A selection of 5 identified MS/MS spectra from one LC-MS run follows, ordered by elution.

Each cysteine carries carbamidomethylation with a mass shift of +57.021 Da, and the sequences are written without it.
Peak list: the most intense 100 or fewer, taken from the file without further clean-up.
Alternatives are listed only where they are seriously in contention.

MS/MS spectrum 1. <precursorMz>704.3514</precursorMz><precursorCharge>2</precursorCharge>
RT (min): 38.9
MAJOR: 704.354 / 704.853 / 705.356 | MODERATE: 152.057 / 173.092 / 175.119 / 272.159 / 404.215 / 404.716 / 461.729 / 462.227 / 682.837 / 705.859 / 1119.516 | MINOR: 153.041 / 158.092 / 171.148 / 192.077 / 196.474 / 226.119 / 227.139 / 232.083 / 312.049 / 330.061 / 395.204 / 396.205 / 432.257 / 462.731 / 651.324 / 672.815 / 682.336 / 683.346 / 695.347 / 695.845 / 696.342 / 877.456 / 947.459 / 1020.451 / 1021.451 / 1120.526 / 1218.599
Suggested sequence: TAVVDDRGQAGYR
Match confidence: 99%
Cleavages seen: 7 of 12 | Protein: Peptidoglycan binding protein, putative (SPO1929, Q5LS41) | Protein's organism: Ruegeria pomeroyi | Residues the ladder does not order: T1-A2, V4-D5, G8-A10, G11-Y12
Ions assigned: y_1-NH3 (158.09), b_2 (173.09), y_1 (175.12), b_3 (272.16), y_3 (395.20), y_7++ (404.22), y_7++ 13C (404.72), y_8++ (461.73), y_8++ 13C (462.23), y_8++ 13C2 (462.73), y_6 (651.32), precursor-H2O++ (695.35), precursor-H2O++ 13C (695.85), precursor-H2O++ 13C2 (696.34), precursor++ (704.35), precursor++ 13C (704.85), precursor++ 13C2 (705.36), precursor++ 13C3 (705.86), y_9-NH3 (1020.45), y_9-NH3 13C (1021.45), y_10-NH3 (1119.52), y_10-NH3 13C (1120.53)

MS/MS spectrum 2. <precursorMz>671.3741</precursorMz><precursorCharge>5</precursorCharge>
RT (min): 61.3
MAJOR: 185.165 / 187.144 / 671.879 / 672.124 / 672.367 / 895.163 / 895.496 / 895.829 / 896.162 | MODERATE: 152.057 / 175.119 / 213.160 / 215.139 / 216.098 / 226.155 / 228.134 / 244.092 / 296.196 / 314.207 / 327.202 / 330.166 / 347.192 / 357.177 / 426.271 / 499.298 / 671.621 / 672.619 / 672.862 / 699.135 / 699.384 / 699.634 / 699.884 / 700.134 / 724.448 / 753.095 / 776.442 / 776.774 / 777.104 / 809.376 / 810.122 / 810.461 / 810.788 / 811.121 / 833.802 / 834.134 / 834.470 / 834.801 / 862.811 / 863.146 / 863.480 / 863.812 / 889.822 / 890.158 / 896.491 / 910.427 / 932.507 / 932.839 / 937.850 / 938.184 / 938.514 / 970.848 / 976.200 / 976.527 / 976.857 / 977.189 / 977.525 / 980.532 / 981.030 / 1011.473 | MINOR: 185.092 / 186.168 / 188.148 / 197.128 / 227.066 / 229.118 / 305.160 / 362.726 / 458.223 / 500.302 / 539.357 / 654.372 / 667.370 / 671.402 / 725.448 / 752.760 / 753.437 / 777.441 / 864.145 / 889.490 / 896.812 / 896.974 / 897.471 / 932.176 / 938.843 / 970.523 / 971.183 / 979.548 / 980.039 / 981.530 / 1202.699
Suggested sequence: VITLDQPSATAAARPAATSTARPAAAPAPKPQVR
Match confidence: 99%
Cleavages seen: 15 of 33 | Protein: Sporulation related protein (SPO2925, Q5LPC3) | Protein's organism: Ruegeria pomeroyi | Residues the ladder does not order: V1-I2, A12-R14, P15-R22, P23-A28, P29-K30, P31-V33
Ions assigned: y_1 (175.12), int PS (185.09), a_2 (185.17), a_2 13C (186.17), int IT-CO (187.14), int IT-CO 13C (188.15), int IT-H2O (197.13), b_2 (213.16), int IT (215.14), int DQ-CO (216.10), int PK (226.16), int QV (228.13), int LD (229.12), int DQ (244.09), b_3-H2O (296.20), b_3 (314.21), int TLD (330.17), int LDQ (357.18), y_6++ (362.73), int TLDQ (458.22), y_4 (499.30), y_4 13C (500.30), y_6 (724.45), y_6 13C (725.45), y_23+++ (752.76), y_23+++ 13C (753.10), y_24+++ (776.44), y_24+++ 13C (776.77), y_24+++ 13C2 (777.10), y_24+++ 13C3 (777.44), y_25+++ (810.12), y_25+++ 13C (810.46), y_25+++ 13C2 (810.79), y_25+++ 13C3 (811.12), y_26+++ (833.80), y_26+++ 13C (834.13), y_26+++ 13C2 (834.47), y_26+++ 13C3 (834.80), y_27+++ (862.81), y_27+++ 13C (863.15), y_27+++ 13C2 (863.48), y_27+++ 13C3 (863.81), y_28+++ (895.16), y_28+++ 13C (895.50), y_28+++ 13C2 (895.83), y_28+++ 13C3 (896.16), y_29+++ (937.85), y_29+++ 13C (938.18), y_29+++ 13C2 (938.51), y_29+++ 13C3 (938.84), y_30+++ (976.20), y_30+++ 13C (976.53), y_30+++ 13C2 (976.86), y_30+++ 13C3 (977.19), y_20++ (979.55), y_12 (1202.70)

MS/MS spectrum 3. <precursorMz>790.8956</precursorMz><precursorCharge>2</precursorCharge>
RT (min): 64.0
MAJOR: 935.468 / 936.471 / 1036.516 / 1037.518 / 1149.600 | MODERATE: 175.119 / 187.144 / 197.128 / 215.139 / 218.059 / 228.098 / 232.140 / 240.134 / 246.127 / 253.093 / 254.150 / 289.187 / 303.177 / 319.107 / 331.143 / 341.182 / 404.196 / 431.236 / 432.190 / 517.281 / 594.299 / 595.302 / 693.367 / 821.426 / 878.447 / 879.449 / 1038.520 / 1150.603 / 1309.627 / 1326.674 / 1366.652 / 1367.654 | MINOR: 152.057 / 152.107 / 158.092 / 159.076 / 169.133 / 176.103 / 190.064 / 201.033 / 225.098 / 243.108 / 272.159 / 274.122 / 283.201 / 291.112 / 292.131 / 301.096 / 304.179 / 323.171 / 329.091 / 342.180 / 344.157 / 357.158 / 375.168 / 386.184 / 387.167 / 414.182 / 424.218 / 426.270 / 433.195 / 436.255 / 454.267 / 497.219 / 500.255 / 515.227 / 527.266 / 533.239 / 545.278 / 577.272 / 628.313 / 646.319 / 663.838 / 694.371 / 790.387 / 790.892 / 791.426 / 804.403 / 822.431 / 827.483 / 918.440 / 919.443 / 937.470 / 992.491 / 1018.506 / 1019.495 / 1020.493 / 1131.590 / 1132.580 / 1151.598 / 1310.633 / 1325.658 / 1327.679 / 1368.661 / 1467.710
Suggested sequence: LTGCLTGGQVYQAGR
Match confidence: 99%
Cleavages seen: 14 of 14 | Protein: Uncharacterized protein (SPO2964, Q5LP84) | Protein's organism: Ruegeria pomeroyi | Residues the ladder does not order: none
Ions assigned: y_1-NH3 (158.09), int TG (159.08), y_1 (175.12), a_2 (187.14), int GC-CO (190.06), b_2-H2O (197.13), b_2 (215.14), int GC (218.06), y_2 (232.14), int GGQ (243.11), int CL-CO (246.13), b_3-H2O (254.15), b_3 (272.16), int CL (274.12), int YQ (292.13), int TGC-H2O (301.10), y_3 (303.18), y_3 13C (304.18), int TGC (319.11), int GCL (331.14), int TGGQ (344.16), int CLT-H2O (357.16), int CLT (375.17), a_4 (404.20), b_4-H2O (414.18), y_4 (431.24), b_4 (432.19), b_4 13C (433.20), a_5 (517.28), b_5-H2O (527.27), b_5 (545.28), y_5-NH3 (577.27), y_5 (594.30), y_5 13C (595.30), b_6-H2O (628.31), b_6 (646.32), y_6 (693.37), y_6 13C (694.37), precursor++ (790.89), y_7-NH3 (804.40), y_7 (821.43), y_7 13C (822.43), y_8 (878.45), y_8 13C (879.45), y_9-NH3 (918.44), y_9-NH3 13C (919.44), y_9 (935.47), y_9 13C (936.47), y_9 13C2 (937.47), y_10-H2O (1018.51), y_10-NH3 (1019.50), y_10-NH3 13C (1020.49), y_10 (1036.52), y_10 13C (1037.52), y_10 13C2 (1038.52), y_11-H2O (1131.59), y_11-NH3 (1132.58), y_11 (1149.60), y_11 13C (1150.60), y_11 13C2 (1151.60), y_12 (1309.63), y_12 13C (1310.63), y_13 (1366.65), y_13 13C (1367.65), y_13 13C2 (1368.66), y_14 (1467.71)

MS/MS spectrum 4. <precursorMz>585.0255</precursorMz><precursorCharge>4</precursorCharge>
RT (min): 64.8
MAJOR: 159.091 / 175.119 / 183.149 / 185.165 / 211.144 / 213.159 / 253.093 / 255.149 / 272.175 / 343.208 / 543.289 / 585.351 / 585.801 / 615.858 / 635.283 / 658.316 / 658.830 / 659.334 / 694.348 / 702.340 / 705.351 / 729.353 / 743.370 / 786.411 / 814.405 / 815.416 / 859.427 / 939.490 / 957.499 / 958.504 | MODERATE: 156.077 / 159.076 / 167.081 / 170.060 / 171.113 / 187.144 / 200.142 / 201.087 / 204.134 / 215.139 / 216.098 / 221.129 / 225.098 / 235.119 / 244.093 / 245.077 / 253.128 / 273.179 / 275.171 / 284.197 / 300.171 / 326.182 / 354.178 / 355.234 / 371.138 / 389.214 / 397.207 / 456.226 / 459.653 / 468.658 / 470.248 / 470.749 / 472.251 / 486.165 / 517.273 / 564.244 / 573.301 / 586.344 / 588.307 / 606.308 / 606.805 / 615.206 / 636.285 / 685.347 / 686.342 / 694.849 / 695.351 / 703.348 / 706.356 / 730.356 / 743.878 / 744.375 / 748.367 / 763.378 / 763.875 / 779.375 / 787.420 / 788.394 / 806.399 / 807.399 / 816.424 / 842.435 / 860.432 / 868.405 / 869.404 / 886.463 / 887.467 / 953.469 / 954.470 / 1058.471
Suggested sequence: EMQDEFAVASQNKAEAAQNAGK
Match confidence: 99%
Cleavages seen: 9 of 21 | Protein: Acetyl-CoA acetyltransferase (phbA, Q5LXA8) | Protein's organism: Ruegeria pomeroyi | Residues the ladder does not order: E1-V8, S10-K13, E15-A16, G21-K22
Ions assigned: y_2 (204.13), y_3 (275.17), b_3-H2O (371.14), y_4 (389.21), b_4-H2O (486.17), y_5 (517.27), y_6 (588.31), y_12-H2O++ (606.31), y_12-H2O++ 13C (606.81), b_5-H2O (615.21), y_13++ (658.83), y_13++ 13C (659.33), y_14-H2O++ (685.35), y_14++ (694.35), y_14++ 13C (694.85), y_14++ 13C2 (695.35), y_8 (788.39), y_9 (859.43), y_9 13C (860.43), b_20-H2O++ (1058.47)
Probably co-isolated: DRVTVDGAPLADAEPAR, charge 3, m/z 584.97; its peaks: y_1 (175.12), y_3 (343.21), b_4 (472.25), y_5 (543.29), y_6 (658.32), b_6 (686.34), y_7 (729.35), b_7 (743.37), b_8 (814.41), y_8 (842.44), y_9 (939.49)

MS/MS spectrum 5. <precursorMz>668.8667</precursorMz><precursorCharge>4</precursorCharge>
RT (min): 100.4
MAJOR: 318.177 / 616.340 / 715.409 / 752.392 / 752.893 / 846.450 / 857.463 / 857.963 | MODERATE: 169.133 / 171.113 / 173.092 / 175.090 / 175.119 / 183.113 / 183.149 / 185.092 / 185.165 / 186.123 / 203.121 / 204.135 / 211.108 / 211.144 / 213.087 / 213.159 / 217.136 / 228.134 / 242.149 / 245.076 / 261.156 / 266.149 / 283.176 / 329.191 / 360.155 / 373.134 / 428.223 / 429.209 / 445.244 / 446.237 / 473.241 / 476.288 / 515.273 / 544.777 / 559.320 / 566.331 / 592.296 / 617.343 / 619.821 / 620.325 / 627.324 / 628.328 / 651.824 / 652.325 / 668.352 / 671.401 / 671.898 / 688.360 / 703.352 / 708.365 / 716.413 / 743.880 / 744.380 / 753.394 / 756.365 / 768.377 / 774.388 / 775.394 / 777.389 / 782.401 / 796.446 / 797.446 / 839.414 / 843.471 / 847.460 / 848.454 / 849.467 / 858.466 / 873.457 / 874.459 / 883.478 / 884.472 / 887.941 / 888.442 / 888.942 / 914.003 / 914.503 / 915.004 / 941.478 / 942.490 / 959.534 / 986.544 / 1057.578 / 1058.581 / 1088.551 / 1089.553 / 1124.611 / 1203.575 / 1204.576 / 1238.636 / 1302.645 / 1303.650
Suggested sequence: GAEDPGKLKIDNPPAPILMVGLQGGGK
Match confidence: 99%
Cleavages seen: 12 of 26 | Protein: Signal recognition particle protein (ffh, Q5LNF9) | Protein's organism: Ruegeria pomeroyi | Residues the ladder does not order: G1-D4, P5-N12, P13-A15, P16-I17, G26-K27
Ions assigned: int GL (171.11), int PI-CO (183.15), int DP-CO (185.09), y_2-H2O (186.12), y_2 (204.14), int PI (211.14), int DP (213.09), int LQ (242.15), int ED (245.08), y_3 (261.16), int PPA (266.15), int PGK (283.18), y_4 (318.18), b_4 (373.13), y_5-NH3 (429.21), y_5 (446.24), int PPAPI (476.29), y_6 (559.32), y_7 (616.34), y_7 13C (617.34), b_12++ (619.82), b_12++ 13C (620.33), b_14-NH3++ (708.37), y_8 (715.41), y_8 13C (716.41), b_15-NH3++ (743.88), b_15-NH3++ 13C (744.38), b_15++ (752.39), b_15++ 13C (752.89), b_15++ 13C2 (753.39), y_9 (846.45), y_9 13C (847.46), b_17++ (857.46), b_17++ 13C (857.96), b_17++ 13C2 (858.47), b_18++ (914.00), b_18++ 13C (914.50), b_18++ 13C2 (915.00), y_10 (959.53), b_21++ (1057.58), b_12 (1238.64)
Probably co-isolated: INPDFIVDFGKEPNGPSR, charge 3, m/z 668.00; its peaks: y_1 (175.12), b_2 (228.13), y_6 (627.32), y_7 (756.37), y_9 (941.48), y_10 (1088.55), y_11 (1203.58), y_12 (1302.65)

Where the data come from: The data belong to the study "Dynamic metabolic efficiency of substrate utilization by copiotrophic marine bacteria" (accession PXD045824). Species listed for the study: Alteromonas macleodii and Ruegeria pomeroyi DSS-3. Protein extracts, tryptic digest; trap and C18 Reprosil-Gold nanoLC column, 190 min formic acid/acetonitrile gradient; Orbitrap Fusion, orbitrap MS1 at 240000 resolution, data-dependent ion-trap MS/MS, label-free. Experimental condition: strain: DSS-3; material: cells; medium: glucose + acetate. The protease used was trypsin. MS instrument: Orbitrap Fusion.